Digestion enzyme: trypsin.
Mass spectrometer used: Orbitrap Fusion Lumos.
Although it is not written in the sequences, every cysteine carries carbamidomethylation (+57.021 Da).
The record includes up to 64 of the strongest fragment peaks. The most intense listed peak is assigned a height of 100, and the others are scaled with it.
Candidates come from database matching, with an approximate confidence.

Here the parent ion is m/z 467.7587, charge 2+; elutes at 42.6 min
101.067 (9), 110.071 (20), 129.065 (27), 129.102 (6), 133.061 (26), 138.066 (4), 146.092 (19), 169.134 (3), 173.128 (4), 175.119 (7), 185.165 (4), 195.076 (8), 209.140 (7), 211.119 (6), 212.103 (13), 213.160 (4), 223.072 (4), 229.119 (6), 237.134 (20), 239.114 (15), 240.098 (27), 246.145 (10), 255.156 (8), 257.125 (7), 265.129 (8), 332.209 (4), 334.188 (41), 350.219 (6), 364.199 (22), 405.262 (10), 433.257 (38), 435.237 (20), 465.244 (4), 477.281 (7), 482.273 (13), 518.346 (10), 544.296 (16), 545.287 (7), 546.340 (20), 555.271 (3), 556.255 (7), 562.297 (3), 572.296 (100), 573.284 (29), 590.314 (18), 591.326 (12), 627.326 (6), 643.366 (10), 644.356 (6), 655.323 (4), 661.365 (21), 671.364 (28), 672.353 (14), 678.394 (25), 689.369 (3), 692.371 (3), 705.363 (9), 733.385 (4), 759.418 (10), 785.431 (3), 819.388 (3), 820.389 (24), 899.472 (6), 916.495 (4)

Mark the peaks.
133.06 is y1 +N; 246.15 is y2 +L; 482.27 is y4 +HV; 678.39 is y6 +PV; 257.13 is b2 +QQ; 689.37 is b6; 229.12 is y2-NH3; 465.24 is y4-NH3; 661.37 is y6-NH3; 239.11 is b2-H2O; 240.10 is b2-NH3; 435.24 is b4-H2O; 572.30 is b5-H2O; 573.28 is b5-NH3; 671.36 is b6-H2O; 672.35 is b6-NH3; 785.43 is b7-NH3; 185.17 is internal VL-CO; 209.14 is internal VH-CO; 213.16 is internal VL; 237.13 is internal VH; 334.19 is internal PVH; 350.22 is internal HVL; 433.26 is internal PVHV; 546.34 is internal PVHVL; 110.07 is imm H

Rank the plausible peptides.
QQPVHVLN [very high, 99%]

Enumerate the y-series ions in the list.
y1, y2, y4 and y6.

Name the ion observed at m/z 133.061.
The peak at m/z 133.061 comes from y1, that is, the last residue (N), charge 1+.

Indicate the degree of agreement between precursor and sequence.
The calculated m/z equals 467.7589; accordingly, the error equals -0.4 ppm.